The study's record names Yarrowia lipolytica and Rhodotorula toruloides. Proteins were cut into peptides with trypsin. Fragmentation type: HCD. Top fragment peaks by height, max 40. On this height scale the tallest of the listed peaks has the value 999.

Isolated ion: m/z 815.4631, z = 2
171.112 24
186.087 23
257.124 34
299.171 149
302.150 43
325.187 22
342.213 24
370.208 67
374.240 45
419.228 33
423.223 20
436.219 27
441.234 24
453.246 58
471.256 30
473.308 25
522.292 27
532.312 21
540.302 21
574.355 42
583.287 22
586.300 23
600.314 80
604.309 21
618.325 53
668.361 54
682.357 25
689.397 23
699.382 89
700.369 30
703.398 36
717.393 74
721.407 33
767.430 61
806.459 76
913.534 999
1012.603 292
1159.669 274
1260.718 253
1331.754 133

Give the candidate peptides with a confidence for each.
LGQATFVPIETVQVK (prob. 0.99)

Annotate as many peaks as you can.
mz,ion
374.24,y3
473.31,y4
574.36,y5
703.40,y6
913.53,y8
1012.60,y9
1159.67,y10
1260.72,y11
1331.75,y12
171.11,b2
299.17,b3
370.21,b4
471.26,b5
618.33,b6
717.39,b7
721.41,y13-H2O++
453.25,b5-H2O
600.31,b6-H2O
699.38,b7-H2O
700.37,b7-NH3
342.21,a4
689.40,a7
806.46,precursor-H2O++
186.09,internal GQ
257.12,internal GQA
419.23,internal ATFV
441.23,internal PIET
540.30,internal PIETV
668.36,internal PIETVQ

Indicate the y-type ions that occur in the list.
y3, y4, y5, y6, y8, y9, y10, y11 and y12.

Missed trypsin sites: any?
None present.